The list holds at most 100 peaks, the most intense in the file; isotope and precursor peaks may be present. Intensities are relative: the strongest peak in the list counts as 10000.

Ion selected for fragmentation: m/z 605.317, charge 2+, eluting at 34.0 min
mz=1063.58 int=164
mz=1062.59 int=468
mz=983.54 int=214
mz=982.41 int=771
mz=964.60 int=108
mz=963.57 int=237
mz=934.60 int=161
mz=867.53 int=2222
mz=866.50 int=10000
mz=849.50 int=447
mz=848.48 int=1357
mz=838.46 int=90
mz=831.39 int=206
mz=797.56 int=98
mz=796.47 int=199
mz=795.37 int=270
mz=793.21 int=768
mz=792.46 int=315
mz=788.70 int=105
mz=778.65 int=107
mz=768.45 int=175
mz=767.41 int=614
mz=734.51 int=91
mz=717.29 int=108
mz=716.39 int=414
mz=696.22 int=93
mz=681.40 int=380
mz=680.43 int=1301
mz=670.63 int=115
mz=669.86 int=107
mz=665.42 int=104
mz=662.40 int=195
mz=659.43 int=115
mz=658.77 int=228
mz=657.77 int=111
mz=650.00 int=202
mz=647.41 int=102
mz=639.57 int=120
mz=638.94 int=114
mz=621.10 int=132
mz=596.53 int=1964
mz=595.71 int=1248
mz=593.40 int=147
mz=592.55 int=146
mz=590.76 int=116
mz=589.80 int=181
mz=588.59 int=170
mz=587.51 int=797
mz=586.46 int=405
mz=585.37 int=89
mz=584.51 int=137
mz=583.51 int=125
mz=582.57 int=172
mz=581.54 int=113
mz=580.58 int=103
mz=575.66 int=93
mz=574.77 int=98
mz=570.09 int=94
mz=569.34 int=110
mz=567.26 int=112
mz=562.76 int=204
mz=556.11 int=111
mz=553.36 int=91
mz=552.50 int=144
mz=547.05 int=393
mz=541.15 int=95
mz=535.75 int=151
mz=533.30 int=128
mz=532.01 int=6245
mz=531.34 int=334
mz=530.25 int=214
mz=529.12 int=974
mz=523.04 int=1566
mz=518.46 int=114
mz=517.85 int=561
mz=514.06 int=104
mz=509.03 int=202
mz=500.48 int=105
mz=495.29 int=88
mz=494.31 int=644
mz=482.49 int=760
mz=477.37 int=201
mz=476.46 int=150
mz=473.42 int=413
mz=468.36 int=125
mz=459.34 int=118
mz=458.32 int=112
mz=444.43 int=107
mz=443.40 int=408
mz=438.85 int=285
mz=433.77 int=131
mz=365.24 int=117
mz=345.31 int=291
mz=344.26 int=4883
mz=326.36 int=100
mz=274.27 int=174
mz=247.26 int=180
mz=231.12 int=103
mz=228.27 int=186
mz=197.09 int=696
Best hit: VKHEWSVPVE
Match confidence: 0.99
Theoretical neutral mass: 1208.6190 Da
Explained intensity: 67%
Backbone bonds with an ion: 7 of 9
Precursor neutral mass: 1208.619 Da
Interpreted peaks:
| m/z | ion |
|---|---|
| 344.26 | y3 |
| 443.40 | y4 |
| 444.43 | y4 isotope |
| 477.37 | b4-NH3 |
| 494.31 | b4 |
| 495.29 | b4 isotope |
| 523.04 | b9-H2O++ |
| 532.01 | b9++ |
| 596.53 | precursor-H2O++ |
| 680.43 | b5 |
| 681.40 | b5 isotope |
| 716.39 | y6 |
| 717.29 | y6 isotope |
| 767.41 | b6 |
| 768.45 | b6 isotope |
| 848.48 | b7-H2O |
| 866.50 | b7 |
| 867.53 | b7 isotope |
| 963.57 | b8 |
| 964.60 | b8 isotope |
| 982.41 | y8 |
| 983.54 | y8 isotope |
| 1062.59 | b9 |
| 1063.58 | b9 isotope |

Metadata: The material is from Magallana gigas. Recorded for this sample: material: gill mitochondria. The proteins had been digested by trypsin. Ion dissociation was performed by CID. Low-resolution MS/MS; allow 0.5 m/z on fragment masses.